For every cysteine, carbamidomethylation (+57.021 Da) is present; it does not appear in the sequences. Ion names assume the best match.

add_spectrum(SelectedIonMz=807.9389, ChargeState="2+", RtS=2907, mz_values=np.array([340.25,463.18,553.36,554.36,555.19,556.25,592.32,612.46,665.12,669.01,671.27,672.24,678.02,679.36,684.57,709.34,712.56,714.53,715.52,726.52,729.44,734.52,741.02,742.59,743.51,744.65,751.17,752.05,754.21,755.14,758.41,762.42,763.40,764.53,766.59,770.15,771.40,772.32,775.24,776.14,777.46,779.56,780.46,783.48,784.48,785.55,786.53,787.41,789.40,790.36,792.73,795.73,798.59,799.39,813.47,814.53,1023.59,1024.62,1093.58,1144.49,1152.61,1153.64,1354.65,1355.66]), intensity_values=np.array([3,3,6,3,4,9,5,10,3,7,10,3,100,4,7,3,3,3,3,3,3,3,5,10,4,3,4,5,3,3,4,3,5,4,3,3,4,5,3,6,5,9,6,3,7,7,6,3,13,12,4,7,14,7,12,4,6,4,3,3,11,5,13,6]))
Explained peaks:
340.25	b3-H2O
463.18	y4
592.32	y5
678.02	y12++
714.53	b6
742.59	b13++ or y13-H2O++
798.59	precursor-H2O++
813.47	b7
814.53	b7 iso1
1023.59	b9
1024.62	b9 iso1
1144.49	y10
1152.61	b10
1153.64	b10 iso1
1354.65	y12
1355.66	y12 iso1
Candidate peptides:
* IFPIKDVPLETDDL | confident
PTMs: none; Elemental formula: C75H119N15O24; Share of listed intensity explained: 45%; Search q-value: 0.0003; Measured neutral mass: 1613.863 Da; Specificity: one end was not made by the enzyme; Residues whose order the peaks leave open: I1-F2, P3-I4, K5-D6, P8-L9, T11-L14

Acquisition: Synthetic tryptic peptide pools, 1 h LC gradient, Orbitrap Fusion Lumos, DDA with HCD, ion trap CID, ETD fragmentation methods. Sample details: run type: standard; material: synthetic tryptic peptide pool. Dissociation method: CID. Fragment tolerance: 0.5 m/z. These are synthetic peptides, not a digest.